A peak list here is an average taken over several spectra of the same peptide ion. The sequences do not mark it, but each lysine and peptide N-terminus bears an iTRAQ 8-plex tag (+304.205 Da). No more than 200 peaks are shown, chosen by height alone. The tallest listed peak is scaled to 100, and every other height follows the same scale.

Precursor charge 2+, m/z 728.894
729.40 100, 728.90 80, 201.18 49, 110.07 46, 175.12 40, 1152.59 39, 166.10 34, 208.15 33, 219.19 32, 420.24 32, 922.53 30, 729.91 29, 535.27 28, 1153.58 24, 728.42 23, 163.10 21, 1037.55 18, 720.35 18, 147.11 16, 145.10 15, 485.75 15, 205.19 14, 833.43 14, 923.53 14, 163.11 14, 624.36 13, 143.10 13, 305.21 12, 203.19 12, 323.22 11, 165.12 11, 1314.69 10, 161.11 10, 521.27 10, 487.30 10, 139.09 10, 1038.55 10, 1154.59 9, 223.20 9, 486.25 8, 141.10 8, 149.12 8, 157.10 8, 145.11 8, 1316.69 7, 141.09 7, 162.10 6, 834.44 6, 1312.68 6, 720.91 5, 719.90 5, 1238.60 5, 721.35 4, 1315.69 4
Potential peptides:
1. DDANIHAIQR	99%
Modified residues: only the fixed ones
Chemical formula: C54[13C]7H101N20[15N]O20
Matched intensity: 53%
Peaks accounted for:
ion	m/z
imm. H	110.07
y1	175.12
cleaved tag	305.21
b1	420.24
b6^2	485.75
b6^2 iso1	486.25
y4	487.30
b7^2	521.27
b2	535.27
y5	624.36
precursor-18^2	719.90
b4	720.35
b4 iso1	721.35
precursor^2	728.90
precursor^2 iso1	729.40
precursor^2 iso2	729.91
b5	833.43
b5 iso1	834.44
y8	922.53
y8 iso1	923.53
y9	1037.55
y9 iso1	1038.55

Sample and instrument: The specimen is from Escherichia coli. Fragmentation | HCD.